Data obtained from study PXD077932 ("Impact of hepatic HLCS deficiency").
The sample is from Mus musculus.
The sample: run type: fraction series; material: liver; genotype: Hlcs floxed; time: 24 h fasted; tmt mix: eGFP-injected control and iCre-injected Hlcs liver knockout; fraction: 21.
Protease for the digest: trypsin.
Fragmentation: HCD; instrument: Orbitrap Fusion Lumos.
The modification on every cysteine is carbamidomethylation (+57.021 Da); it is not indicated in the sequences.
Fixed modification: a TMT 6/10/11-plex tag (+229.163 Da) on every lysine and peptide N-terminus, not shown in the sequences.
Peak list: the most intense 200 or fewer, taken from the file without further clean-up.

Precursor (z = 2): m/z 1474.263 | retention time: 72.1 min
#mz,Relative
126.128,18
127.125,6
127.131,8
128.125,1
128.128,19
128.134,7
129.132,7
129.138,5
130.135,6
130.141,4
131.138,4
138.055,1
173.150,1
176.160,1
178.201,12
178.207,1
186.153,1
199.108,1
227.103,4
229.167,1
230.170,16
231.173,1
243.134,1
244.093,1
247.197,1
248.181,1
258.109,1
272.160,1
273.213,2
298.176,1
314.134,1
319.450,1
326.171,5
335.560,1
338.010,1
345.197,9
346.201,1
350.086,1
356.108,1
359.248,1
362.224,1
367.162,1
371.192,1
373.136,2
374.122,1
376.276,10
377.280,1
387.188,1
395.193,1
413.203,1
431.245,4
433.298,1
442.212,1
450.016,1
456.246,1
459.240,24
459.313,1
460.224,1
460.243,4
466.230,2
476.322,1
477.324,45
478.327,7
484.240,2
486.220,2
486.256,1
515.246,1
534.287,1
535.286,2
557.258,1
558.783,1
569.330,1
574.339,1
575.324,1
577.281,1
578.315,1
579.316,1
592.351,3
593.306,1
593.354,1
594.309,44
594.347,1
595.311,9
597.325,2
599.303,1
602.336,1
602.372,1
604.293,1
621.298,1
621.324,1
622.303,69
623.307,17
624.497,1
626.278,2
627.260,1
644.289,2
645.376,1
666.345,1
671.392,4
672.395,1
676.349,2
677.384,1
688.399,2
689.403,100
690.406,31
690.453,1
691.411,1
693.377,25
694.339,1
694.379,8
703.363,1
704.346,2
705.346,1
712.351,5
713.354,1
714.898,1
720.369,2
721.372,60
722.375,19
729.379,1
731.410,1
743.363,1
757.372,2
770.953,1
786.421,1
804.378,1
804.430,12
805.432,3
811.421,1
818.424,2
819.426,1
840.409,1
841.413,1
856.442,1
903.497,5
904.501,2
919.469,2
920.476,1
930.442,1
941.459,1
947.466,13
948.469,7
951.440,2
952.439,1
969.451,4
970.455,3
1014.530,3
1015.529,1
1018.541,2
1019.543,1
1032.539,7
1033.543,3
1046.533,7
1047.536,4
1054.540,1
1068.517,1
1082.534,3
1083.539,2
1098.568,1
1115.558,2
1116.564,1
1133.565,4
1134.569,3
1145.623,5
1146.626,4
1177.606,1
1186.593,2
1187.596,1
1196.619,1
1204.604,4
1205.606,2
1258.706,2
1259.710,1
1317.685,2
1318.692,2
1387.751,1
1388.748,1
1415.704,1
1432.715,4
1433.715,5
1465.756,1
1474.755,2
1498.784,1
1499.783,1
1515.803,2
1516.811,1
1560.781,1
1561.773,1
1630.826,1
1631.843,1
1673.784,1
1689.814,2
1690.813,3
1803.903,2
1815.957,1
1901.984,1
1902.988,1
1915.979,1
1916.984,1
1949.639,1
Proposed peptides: {"DNYVPEVSALDQEIIEVDPDTK": 0.99}
Modifications: only the fixed ones
Molecular formula: C124[13C]8H209N27[15N]2O46
Intensity explained: 88%
Backbone bonds with an ion: 21 of 21
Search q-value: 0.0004
Identified fragments:
- 126.128: reporter
- 127.125: reporter
- 127.131: reporter
- 128.125: reporter
- 128.128: reporter
- 128.134: reporter
- 129.132: reporter
- 129.138: reporter
- 130.135: reporter
- 130.141: reporter
- 131.138: reporter
- 199.108: internal-PE-CO
- 227.103: internal-PE
- 230.170: whole tag
- 231.173: whole tag iso1
- 243.134: internal-EI
- 244.093: internal-DQ
- 258.109: internal-QE
- 272.160: internal-SAL
- 314.134: internal-PDT
- 326.171: internal-VPE
- 345.197: b1
- 346.201: b1 iso1
- 359.248: y1-NH3
- 371.192: internal-QEI
- 373.136: internal-DQE
- 376.276: y1
- 377.280: y1 iso1
- 387.188: internal-EVSA
- 413.203: internal-PEVS
- 431.245: a2
- 442.212: b2-NH3
- 459.240: b2
- 459.313: y2-H2O
- 460.243: b2 iso1
- 477.324: y2
- 478.327: y2 iso1
- 484.240: internal-PEVSA
- 486.220: internal-LDQE
- 574.339: y3-H2O
- 575.324: y3-NH3
- 592.351: y3
- 593.354: y3 iso1
- 594.309: a3
- 595.311: a3 iso1
- 597.325: internal-PEVSAL
- 604.293: b3-H2O
- 622.303: b3
- 623.307: b3 iso1
- 671.392: y4-H2O
- 672.395: y4-H2O iso1
- 689.403: y4
- 690.406: y4 iso1
- 691.411: y4 iso2
- 693.377: a4
- 694.379: a4 iso1
- 703.363: b4-H2O
- 704.346: b4-NH3
- 705.346: b4-NH3 iso1
- 721.372: b4
- 722.375: b4 iso1
- 786.421: y5-H2O
- 804.430: y5
- 805.432: y5 iso1
- 818.424: b5
- 819.426: b5 iso1
- 903.497: y6
- 904.501: y6 iso1
- 919.469: a6
- 920.476: a6 iso1
- 930.442: b6-NH3
- 947.466: b6
- 948.469: b6 iso1
- 1014.530: y7-H2O
- 1015.529: y7-H2O iso1
- 1018.541: a7
- 1019.543: a7 iso1
- 1032.539: y7
- 1033.543: y7 iso1
- 1046.533: b7
- 1047.536: b7 iso1
- 1115.558: b8-H2O
- 1116.564: b8-H2O iso1
- 1133.565: b8
- 1134.569: b8 iso1
- 1145.623: y8
- 1146.626: y8 iso1
- 1186.593: b9-H2O
- 1187.596: b9-H2O iso1
- 1204.604: b9
- 1205.606: b9 iso1
- 1258.706: y9
- 1259.710: y9 iso1
- 1317.685: b10
- 1318.692: b10 iso1
- 1387.751: y10
- 1388.748: y10 iso1
- 1432.715: b11
- 1433.715: b11 iso1
- 1465.756: precursor-NH3++
- 1498.784: y11-NH3
- 1499.783: y11-NH3 iso1
- 1515.803: y11
- 1516.811: y11 iso1
- 1560.781: b12
- 1561.773: b12 iso1
- 1630.826: y12
- 1631.843: y12 iso1
- 1689.814: b13
- 1690.813: b13 iso1
- 1901.984: y15
- 1902.988: y15 iso1
- 1915.979: b15
- 1916.984: b15 iso1